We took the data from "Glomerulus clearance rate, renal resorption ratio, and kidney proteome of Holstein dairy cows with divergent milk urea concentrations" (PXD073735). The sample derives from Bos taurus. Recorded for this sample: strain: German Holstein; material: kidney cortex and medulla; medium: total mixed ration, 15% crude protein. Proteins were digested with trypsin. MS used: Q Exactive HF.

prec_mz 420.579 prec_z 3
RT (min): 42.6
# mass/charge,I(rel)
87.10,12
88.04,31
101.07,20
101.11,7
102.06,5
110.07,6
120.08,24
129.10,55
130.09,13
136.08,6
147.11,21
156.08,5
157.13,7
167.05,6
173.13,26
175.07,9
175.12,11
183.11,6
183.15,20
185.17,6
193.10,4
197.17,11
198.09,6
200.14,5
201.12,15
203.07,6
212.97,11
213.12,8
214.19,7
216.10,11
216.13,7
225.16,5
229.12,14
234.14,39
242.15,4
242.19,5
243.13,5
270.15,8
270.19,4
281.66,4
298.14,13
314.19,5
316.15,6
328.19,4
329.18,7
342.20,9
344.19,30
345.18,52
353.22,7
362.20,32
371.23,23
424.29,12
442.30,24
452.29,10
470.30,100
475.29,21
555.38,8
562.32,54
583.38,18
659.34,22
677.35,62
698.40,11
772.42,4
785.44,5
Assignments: 147.11 y1 +K; 234.14 y2 +S; 362.20 y3 +Q; 475.29 y4 +L; 562.32 y5 +S; 281.66 y5(2+); 677.35 y6 +D; 242.19 b2 +KI; 371.23 b3 +E; 470.30 b4 +V; 583.38 b5 +L; 698.40 b6 +D; 785.44 b7 +S; 129.10 y1-H2O; 130.09 y1-NH3; 216.13 y2-H2O; 344.19 y3-H2O; 345.18 y3-NH3; 659.34 y6-H2O; 772.42 y7-H2O; 225.16 b2-NH3; 353.22 b3-H2O; 452.29 b4-H2O; 101.11 a1; 214.19 a2; 442.30 a4; 555.38 a5; 173.13 int(SL-CO); 175.07 int(DS-CO); 183.11 int(SL-H2O); 198.09 int(QS-H2O); 201.12 int(SL); 203.07 int(DS); 216.10 int(QS); 229.12 int(EV); 242.15 int(LQ); 243.13 int(IE); 298.14 int(LDS-H2O); 316.15 int(LDS); 328.19 int(VLD); 329.18 int(SLQ); 342.20 int(IEV); 88.04 immonium D; 101.07 immonium Q; 102.06 immonium E
Top hit: KIEVLDSLQSK
Confidence: almost certain
Modified residues: none; Monoisotopic mass: 1258.7133 Da; Share of listed intensity explained: 83%; Bond coverage: 9 of 10; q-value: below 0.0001; Protein match: Mitofusin 2 (MFN2, A0AAF6DM48); Species: Bos taurus; Residues the ladder does not order: K1-I2